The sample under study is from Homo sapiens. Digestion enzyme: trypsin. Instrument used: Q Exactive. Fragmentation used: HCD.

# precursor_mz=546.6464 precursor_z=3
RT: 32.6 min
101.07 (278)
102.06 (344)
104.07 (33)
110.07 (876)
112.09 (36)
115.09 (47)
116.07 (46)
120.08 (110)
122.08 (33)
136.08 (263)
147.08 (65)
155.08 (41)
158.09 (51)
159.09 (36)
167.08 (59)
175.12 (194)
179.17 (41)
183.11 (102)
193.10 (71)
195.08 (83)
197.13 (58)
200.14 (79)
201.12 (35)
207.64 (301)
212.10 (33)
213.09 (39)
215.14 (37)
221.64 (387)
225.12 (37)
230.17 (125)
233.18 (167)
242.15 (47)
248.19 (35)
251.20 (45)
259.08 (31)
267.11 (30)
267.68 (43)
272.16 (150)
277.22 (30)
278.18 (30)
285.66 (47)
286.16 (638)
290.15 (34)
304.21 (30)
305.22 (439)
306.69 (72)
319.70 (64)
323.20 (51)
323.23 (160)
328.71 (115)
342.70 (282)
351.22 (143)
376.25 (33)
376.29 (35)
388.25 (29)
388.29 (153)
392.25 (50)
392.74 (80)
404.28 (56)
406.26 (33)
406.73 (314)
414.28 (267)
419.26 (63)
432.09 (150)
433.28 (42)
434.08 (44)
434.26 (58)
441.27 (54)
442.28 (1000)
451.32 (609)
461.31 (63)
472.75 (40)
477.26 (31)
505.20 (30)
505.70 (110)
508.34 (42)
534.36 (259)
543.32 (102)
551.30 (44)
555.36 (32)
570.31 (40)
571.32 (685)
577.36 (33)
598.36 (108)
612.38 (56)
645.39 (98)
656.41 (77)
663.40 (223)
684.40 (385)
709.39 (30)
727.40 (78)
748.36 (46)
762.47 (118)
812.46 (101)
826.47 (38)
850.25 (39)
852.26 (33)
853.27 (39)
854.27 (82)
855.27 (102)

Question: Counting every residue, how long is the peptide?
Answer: It has 8 residues.

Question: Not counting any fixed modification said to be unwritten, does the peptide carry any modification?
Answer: Yes, report a TMTpro tag on the N-terminus, oxidation on M7 and a TMTpro tag on K8.

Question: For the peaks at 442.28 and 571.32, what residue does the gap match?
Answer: The spacing of 129.04 matches glutamate (E), whose residue mass is 129.04.

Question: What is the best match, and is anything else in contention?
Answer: (+304.21)-HELQVEM(+15.99)K(+304.21) [99%]

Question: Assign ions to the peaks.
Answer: 101.07 is imm(Q) | 102.06 is imm(E) | 110.07 is imm(H) | 221.64 is b1++ | 242.15 is int(LQ) | 286.16 is b2++ | 305.22 is cleaved tag | 342.70 is b3++ | 406.73 is b4++ | 414.28 is a1 | 442.28 is b1 | 451.32 is y1 | 534.36 is y2-CH4SO | 543.32 is a2 | 571.32 is b2 | 598.36 is y2 | 656.41 is a3 | 663.40 is y3-CH4SO | 684.40 is b3 | 709.39 is y3-H2O | 727.40 is y3 | 762.47 is y4-CH4SO | 812.46 is b4 | 826.47 is y4

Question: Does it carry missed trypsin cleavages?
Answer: Zero.

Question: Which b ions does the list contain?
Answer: b1, b2, b3 and b4.

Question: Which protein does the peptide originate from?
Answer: Protein diaphanous homolog 1 (DIAPH1, O60610), residues 496 to 503.

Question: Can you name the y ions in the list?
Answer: y1, y2, y3 and y4.